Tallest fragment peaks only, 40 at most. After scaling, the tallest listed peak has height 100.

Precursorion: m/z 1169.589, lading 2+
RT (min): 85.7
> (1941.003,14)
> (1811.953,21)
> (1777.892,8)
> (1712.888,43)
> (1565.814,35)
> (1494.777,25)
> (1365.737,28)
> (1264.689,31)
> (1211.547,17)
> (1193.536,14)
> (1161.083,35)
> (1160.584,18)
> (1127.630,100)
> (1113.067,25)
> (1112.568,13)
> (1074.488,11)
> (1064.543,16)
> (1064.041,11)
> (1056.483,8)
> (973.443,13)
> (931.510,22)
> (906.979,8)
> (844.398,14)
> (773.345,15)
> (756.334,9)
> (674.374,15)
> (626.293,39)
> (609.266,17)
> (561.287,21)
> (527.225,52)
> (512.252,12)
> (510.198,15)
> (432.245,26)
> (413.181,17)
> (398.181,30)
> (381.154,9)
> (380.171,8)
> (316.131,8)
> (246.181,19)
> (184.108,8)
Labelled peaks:
ion	m/z
y2 +VK	246.181
y4 +GE	432.245
y5 +E	561.287
y6 +I	674.374
y9 +GTV	931.510
y11 +PV	1127.630
y12 +H	1264.689
y13 +T	1365.737
y14 +E	1494.777
y15 +A	1565.814
y16 +F	1712.888
y17 +V	1811.953
y18 +E	1941.003
y19++ +W	1064.041
y20++ +P	1112.568
b3 +NPW	398.181
b4 +E	527.225
b5 +V	626.293
b7 +FA	844.398
b8 +E	973.443
b9 +T	1074.488
b10 +H	1211.547
b16	1777.892
b3-H2O	380.171
b3-NH3	381.154
b4-NH3	510.198
b5-NH3	609.266
b6-NH3	756.334
b9-H2O	1056.483
b10-H2O	1193.536
a2	184.108
precursor-H2O++	1160.584
precursor-NH3++	1161.083
internal WE	316.131
internal PWE	413.181
internal PWEV	512.252
y19++ M+1	1064.543
y20++ M+1	1113.067
Candidates, best first:
  NPWEVFAETHPVGTVIEGEVK (99%)
Formula: C107H160N26O33; Monoisotopic mass: 2337.1641 Da; Backbone bonds with an ion: 15 of 20; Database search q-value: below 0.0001; Protein match: 30S ribosomal protein S1 (Pden_3786, A1B8K8); Position in protein: 369-389; Organism: Paracoccus denitrificans; Observed mass: 2337.163 Da

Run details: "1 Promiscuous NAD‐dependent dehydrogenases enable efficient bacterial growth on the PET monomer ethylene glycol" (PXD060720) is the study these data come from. Sample organism: Paracoccus denitrificans SD1. Recorded for this sample: material: cells. The protease used was trypsin. Fragment spectra were generated by HCD and measured on Orbitrap Exploris 480.